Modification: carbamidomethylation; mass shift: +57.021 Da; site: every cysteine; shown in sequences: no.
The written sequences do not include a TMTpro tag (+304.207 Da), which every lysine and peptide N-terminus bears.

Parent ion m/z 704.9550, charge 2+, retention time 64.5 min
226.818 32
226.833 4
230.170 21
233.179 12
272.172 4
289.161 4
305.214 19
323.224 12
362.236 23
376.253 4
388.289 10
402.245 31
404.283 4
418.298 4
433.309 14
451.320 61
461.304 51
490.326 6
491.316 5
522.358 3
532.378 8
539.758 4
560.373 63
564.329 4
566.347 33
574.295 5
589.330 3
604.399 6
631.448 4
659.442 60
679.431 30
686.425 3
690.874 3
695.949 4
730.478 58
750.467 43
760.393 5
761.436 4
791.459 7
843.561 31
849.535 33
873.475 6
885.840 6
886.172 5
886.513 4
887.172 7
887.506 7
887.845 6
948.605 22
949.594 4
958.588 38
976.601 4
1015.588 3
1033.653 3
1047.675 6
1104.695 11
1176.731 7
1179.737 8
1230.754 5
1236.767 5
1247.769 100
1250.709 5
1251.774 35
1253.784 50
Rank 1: GVVVAIDK (near certain, 99%)
Modified residues: only the fixed ones
Elemental formula: C52[13C]14H115N11[15N]4O17
Precursor mass error: +0.6 ppm
Matched intensity: 56%
Cleavages seen: 7 of 7
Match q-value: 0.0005
Measured neutral mass: 1407.895 Da
Stretches of unproven order: none
Labelled peaks:
* 305.214 = tag ion
* 362.236 = b1+
* 433.309 = a2+
* 451.320 = y1+
* 461.304 = b2+
* 532.378 = a3+
* 560.373 = b3+
* 566.347 = y2+
* 631.448 = a4+
* 659.442 = b4+
* 679.431 = y3+
* 695.949 = precursor-H2O++
* 730.478 = b5+
* 750.467 = y4+
* 843.561 = b6+
* 849.535 = y5+
* 948.605 = y6+
* 958.588 = b7+
* 1047.675 = y7+

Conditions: Cleavage enzyme: trypsin. Mass spectrometer: Orbitrap Fusion Lumos.